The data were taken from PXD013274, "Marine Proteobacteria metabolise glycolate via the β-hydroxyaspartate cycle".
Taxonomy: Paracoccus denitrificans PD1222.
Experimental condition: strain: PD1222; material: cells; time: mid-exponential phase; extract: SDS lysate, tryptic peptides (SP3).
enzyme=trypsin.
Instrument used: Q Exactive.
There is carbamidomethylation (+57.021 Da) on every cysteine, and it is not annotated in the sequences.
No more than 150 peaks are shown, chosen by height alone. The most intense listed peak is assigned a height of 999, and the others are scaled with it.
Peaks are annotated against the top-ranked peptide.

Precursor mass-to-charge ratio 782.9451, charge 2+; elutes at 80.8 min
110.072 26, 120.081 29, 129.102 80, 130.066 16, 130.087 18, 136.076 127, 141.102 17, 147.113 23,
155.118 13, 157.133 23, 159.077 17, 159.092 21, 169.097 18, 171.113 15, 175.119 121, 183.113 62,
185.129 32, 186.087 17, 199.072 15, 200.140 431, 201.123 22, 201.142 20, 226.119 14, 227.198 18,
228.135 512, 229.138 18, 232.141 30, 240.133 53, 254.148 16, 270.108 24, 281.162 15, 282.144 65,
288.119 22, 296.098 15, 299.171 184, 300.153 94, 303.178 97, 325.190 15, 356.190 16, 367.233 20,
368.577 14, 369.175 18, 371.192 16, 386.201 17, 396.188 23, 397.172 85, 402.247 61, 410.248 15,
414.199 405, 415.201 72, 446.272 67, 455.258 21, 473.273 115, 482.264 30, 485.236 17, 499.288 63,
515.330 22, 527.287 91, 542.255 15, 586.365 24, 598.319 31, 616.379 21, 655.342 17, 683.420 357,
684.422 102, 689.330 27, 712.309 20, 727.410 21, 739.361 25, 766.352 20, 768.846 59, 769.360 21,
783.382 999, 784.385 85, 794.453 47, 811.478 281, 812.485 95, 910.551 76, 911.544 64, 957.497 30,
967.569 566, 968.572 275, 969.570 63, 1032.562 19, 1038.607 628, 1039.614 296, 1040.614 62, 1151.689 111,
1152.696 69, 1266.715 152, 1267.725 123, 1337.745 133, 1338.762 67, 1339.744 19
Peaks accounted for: {"1038.607": "y11", "967.569": "y10", "228.135": "b2", "200.140": "a2", "414.199": "b4", "683.420": "y7", "1039.614": "y11 iso1", "811.478": "y8", "968.572": "y10 iso1", "299.171": "b3", "1266.715": "y13", "1337.745": "y14", "1267.725": "y13 iso1", "175.119": "y1", "1151.689": "y12", "684.422": "y7 iso1", "303.178": "y3", "812.485": "y8 iso1", "300.153": "internal LAD", "527.287": "b5", "397.172": "b4-NH3", "910.551": "y9", "415.201": "b4 iso1", "1152.696": "y12 iso1", "282.144": "b3-NH3", "499.288": "a5", "969.570": "y10 iso2", "1040.614": "y11 iso2", "402.247": "y4", "794.453": "y8-NH3", "185.129": "internal LA", "598.319": "b6", "232.141": "y2", "586.365": "y6", "157.133": "internal LA-CO", "396.188": "b4-H2O", "515.330": "y5", "201.142": "a2 iso1", "169.097": "internal PA", "229.138": "b2 iso1", "386.201": "a4", "141.102": "internal PA-CO", "655.342": "b7", "371.192": "internal ADIA", "356.190": "internal AGVQ", "171.113": "internal VA", "325.190": "internal VQP", "281.162": "b3-H2O", "226.119": "internal QP"}
Shortlist: {"NLADIAGVQPALVAGR": "near certain, 99%"}
Modifications: none; Elemental formula: C68H117N21O21; Precursor mass error: +1.5 ppm; Share of listed intensity explained: 71%; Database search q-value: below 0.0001; Protein match: FAD-dependent pyridine nucleotide-disulfide oxidoreductase (Pden_2324, A1B4H1); Species: Paracoccus denitrificans